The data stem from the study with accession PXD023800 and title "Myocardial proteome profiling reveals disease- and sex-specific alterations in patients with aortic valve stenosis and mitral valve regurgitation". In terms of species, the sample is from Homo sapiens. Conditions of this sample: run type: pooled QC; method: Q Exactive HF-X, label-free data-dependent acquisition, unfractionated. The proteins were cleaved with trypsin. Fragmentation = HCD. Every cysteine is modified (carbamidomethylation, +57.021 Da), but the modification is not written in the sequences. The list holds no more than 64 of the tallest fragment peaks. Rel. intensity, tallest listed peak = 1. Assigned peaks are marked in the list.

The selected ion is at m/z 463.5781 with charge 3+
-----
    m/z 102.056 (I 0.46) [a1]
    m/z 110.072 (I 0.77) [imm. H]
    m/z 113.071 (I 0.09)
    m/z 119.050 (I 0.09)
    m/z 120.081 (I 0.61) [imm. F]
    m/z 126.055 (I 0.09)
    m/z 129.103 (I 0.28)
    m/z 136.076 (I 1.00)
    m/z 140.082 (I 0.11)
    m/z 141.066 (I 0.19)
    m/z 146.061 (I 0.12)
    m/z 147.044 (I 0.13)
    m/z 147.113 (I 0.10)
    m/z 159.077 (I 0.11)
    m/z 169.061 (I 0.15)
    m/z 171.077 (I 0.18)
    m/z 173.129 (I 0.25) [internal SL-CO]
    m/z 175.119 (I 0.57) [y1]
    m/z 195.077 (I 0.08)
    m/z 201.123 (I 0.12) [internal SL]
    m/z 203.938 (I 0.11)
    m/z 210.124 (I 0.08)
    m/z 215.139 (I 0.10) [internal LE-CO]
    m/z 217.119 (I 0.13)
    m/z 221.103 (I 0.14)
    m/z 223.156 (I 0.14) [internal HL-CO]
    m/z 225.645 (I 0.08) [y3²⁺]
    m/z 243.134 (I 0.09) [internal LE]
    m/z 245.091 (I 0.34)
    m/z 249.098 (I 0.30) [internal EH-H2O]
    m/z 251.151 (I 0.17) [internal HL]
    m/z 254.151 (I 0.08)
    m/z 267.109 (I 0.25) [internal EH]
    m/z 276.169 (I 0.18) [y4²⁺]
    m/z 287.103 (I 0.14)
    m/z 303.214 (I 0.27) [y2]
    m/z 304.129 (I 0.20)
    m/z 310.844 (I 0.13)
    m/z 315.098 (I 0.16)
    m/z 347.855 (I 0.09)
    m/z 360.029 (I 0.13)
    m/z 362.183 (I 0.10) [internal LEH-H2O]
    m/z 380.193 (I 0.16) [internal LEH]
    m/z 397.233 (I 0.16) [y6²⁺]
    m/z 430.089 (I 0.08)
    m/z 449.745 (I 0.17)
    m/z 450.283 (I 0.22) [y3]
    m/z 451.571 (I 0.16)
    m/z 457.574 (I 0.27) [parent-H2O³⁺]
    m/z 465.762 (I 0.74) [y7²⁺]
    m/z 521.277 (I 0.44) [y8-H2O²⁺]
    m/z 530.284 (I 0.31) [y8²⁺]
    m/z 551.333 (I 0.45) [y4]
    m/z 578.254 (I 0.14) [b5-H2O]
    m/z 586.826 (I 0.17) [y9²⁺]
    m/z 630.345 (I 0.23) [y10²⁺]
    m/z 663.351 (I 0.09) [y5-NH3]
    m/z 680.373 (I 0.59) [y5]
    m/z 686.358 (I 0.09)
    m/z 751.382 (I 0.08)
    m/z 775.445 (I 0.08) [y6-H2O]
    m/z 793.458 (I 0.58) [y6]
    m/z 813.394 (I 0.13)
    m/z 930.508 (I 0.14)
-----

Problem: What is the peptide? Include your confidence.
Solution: ESLEHLETFKR
Confidence: 0.99
Lower-ranked matches: none found